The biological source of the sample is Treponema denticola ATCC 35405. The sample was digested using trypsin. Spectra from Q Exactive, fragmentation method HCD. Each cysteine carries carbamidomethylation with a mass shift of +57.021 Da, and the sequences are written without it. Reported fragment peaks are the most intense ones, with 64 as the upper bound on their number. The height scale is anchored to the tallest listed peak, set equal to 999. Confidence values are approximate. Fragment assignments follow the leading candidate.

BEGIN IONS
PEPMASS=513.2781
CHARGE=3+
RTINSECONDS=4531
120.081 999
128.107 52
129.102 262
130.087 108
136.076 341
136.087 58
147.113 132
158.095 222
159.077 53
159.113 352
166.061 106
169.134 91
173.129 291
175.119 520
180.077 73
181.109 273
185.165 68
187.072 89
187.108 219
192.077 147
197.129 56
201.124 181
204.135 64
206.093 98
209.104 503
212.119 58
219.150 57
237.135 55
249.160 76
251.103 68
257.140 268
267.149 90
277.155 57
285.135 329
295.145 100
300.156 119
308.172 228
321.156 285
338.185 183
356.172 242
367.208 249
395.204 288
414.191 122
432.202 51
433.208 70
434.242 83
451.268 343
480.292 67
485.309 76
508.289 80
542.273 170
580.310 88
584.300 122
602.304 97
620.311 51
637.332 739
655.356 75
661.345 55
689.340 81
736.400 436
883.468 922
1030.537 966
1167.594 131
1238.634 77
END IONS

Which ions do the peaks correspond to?
y1 175.12
y2 338.19
y3 451.27
y4 580.31
y5 637.33
y6 736.40
y7 883.47
y8 1030.54
y9 1167.59
y9++ 584.30
y10 1238.63
b2 201.12
b5 508.29
b6 655.36
y1-NH3 158.10
y2-NH3 321.16
y3-NH3 434.24
y5-NH3 620.31
a2 173.13
a5 480.29
int GE-CO 159.08
int SV-CO 159.11
int AH-CO 181.11
int GE 187.07
int SV 187.11
int AH 209.10
int IY-CO 249.16
int HF-CO 257.14
int FF-CO 267.15
int IY 277.16
int HF 285.14
int FF 295.15
int GEI 300.16
int VAH 308.17
int AHF 356.17
int SVAH 395.20
int HFF 432.20
int FVGE 433.21
Imm-F 120.08
Imm-Y 136.08

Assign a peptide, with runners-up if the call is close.
ISVAHFFVGEIYR
ID confidence: confident
Runners-up: none found

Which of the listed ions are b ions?
b2, b5 and b6.

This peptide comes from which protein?
TPR domain protein (TDE_1286, Q73N69), residues 146 to 158.